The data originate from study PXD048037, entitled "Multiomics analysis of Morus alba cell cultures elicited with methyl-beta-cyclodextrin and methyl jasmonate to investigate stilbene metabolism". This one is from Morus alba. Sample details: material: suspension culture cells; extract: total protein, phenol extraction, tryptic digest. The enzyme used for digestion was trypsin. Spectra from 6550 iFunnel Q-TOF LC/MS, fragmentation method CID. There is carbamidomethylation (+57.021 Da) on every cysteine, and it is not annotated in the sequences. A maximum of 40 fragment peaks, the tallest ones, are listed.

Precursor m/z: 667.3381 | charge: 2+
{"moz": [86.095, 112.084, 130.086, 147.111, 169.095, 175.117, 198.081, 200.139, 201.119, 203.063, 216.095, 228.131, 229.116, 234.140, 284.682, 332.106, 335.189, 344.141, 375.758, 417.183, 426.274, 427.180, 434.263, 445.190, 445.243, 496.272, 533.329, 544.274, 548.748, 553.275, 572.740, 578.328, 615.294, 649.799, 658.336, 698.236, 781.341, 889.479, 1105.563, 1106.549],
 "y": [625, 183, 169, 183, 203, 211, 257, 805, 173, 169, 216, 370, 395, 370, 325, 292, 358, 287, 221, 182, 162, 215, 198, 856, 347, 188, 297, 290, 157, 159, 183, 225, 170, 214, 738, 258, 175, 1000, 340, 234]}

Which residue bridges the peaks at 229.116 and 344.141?
With a residue mass of 115.027, aspartate (D) matches the gap of 115.025.

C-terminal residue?
K, that is, lysine.

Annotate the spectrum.
147.111	y1 +K
234.140	y2 +S
335.189	y3 +T
434.263	y4 +V
533.329	y5 +V
889.479	y8 +PCV
445.243	y8^2+
1105.563	y10 +DT
553.275	y10^2+
229.116	b2 +LD
344.141	b3 +D
445.190	b4 +T
130.086	y1-17
544.274	y10-18^2+
427.180	b4-18
201.119	a2
658.336	p-18^2+
332.106	internal DDT
86.095	imm. L/I

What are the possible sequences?
LDDTPCVVVTSK
Match probability: 99%

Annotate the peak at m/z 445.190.
The ion at m/z 445.190 is b4, corresponding to the first 4 residues (LDDT), charge 1+.